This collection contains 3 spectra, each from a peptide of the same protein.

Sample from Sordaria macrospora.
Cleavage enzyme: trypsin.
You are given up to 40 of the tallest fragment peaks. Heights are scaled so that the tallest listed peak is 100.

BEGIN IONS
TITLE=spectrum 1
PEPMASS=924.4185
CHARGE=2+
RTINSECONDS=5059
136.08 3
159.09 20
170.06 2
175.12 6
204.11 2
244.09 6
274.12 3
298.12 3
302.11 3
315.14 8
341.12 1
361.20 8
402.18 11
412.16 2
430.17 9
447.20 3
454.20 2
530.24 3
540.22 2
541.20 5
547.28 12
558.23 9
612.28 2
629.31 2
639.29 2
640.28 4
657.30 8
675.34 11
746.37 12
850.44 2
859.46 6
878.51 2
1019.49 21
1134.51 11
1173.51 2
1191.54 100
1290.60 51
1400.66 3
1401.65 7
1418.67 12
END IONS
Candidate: AGDWQVGDC[+57.0215]LAQWWR 99%
Peaks accounted for: imm(W) (159.09), y(1) (175.12), b(3) (244.09), DW-CO internal (274.12), DW internal (302.11), WQ internal (315.14), y(2) (361.20), a(4) (402.18), b(4)-H2O (412.16), b(4) (430.17), b(5)-H2O (540.22), b(5)-NH3 (541.20), y(3) (547.28), b(5) (558.23), a(6) (629.31), b(6)-H2O (639.29), b(6)-NH3 (640.28), b(6) (657.30), y(4) (675.34), y(5) (746.37), y(6) (859.46), y(7) (1019.49), y(8) (1134.51), y(9) (1191.54), y(10) (1290.60), y(11)-H2O (1400.66), y(11)-NH3 (1401.65), y(11) (1418.67)

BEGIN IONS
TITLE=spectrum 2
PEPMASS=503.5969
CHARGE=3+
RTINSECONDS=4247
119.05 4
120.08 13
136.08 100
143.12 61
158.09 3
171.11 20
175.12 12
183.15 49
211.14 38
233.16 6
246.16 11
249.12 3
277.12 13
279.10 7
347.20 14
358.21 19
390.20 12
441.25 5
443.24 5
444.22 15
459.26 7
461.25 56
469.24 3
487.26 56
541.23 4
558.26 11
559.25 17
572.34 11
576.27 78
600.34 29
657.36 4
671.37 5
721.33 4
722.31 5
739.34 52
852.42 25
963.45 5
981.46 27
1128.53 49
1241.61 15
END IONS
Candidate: AVPLFELYDNTAR 99%
Peaks accounted for: imm(F) (120.08), imm(Y) (136.08), a(2) (143.12), y(1)-NH3 (158.09), b(2) (171.11), y(1) (175.12), PL-CO internal (183.15), PL internal (211.14), y(2) (246.16), FE-CO internal (249.12), FE internal (277.12), YD internal (279.10), y(3) (347.20), PLF internal (358.21), LFE internal (390.20), y(4)-H2O (443.24), y(4)-NH3 (444.22), y(4) (461.25), PLFE internal (487.26), y(5)-H2O (558.26), y(5)-NH3 (559.25), y(5) (576.27), PLFEL internal (600.34), b(6) (657.36), y(6)-H2O (721.33), y(6)-NH3 (722.31), y(6) (739.34), y(7) (852.42), y(8)-H2O (963.45), y(8) (981.46), y(9) (1128.53), y(10) (1241.61)

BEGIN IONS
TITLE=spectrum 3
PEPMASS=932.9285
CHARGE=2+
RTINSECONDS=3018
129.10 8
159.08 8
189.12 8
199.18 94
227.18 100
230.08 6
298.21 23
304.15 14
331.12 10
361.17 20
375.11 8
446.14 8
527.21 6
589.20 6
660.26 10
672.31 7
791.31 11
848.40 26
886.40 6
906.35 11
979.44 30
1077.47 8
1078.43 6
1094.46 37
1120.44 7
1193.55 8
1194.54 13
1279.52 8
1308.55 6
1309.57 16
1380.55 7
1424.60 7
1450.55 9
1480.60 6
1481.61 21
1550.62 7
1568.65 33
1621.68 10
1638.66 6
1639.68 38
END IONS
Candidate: ILASGDDVDMKTEEGN[+0.9840]GL 98%
Peaks accounted for: AS internal (159.08), y(2) (189.12), a(2) (199.18), b(2) (227.18), GN[+0.9840]G internal (230.08), b(3) (298.21), y(3) (304.15), ASGD internal (331.12), y(4) (361.17), SGDD internal (375.11), b(7) (672.31), y(8) (848.40), b(9) (886.40), y(9) (979.44), y(10) (1094.46), y(11) (1193.55), y(12) (1308.55), y(14) (1480.60), y(15)-NH3 (1550.62), y(16)-NH3 (1621.68), y(16) (1638.66)

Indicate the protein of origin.
Cleavage and polyadenylation specificity factor subunit 5 (SMACR_01968, A0A8S8ZQR3).

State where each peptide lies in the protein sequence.
AGDWQVGDCLAQWWR (133-147), AVPLFELYDNTAR (192-204), ILASGDDVDMKTEEGNGL (247-264).

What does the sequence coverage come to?
17%, that is 46 of 264 residues.